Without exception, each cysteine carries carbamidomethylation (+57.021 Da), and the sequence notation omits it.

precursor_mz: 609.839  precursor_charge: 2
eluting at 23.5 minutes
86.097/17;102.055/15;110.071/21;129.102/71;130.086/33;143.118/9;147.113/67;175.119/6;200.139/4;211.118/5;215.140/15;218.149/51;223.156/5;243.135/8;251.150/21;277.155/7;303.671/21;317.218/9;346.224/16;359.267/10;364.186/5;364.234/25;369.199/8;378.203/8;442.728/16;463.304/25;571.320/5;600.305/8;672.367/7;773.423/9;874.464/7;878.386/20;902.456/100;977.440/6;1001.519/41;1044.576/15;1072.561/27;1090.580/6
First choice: ARETLTTEVAK (99%)
Mods: none | Molecular formula: C51H91N15O19 | Theoretical neutral mass: 1217.6616 Da | Bonds covered: 5 of 10 | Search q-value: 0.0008 | Neutral mass: 1217.663 Da
Peak annotations:
| m/z | ion |
|---|---|
| 86.097 | L/I immonium |
| 102.055 | E immonium |
| 129.102 | y1-H2O+ |
| 130.086 | y1-NH3+ |
| 147.113 | y1+ |
| 200.139 | y2-H2O+ |
| 211.118 | b2-NH3+ |
| 215.140 | internal TL |
| 218.149 | y2+ |
| 277.155 | b5-H2O++ |
| 317.218 | y3+ |
| 378.203 | b7-H2O++ |
| 442.728 | b8-H2O++ |
| 571.320 | b5+ |
| 672.367 | b6+ |
| 874.464 | a8+ |
| 902.456 | b8+ |
| 1001.519 | b9+ |
| 1072.561 | b10+ |

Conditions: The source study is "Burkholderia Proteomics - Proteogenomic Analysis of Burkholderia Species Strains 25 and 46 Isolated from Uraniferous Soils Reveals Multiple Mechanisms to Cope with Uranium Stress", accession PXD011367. Species sampled: Burkholderia sp. H5.7(2011). Experimental condition: strain: SRS-46; genome: SAMN08567954; material: cells; treatment: uranyl nitrate; dose: 1000 µM uranium; time: 1 day; medium: 4 M medium with 0.04% yeast extract. The digestion used trypsin. Acquisition instrument: Q Exactive.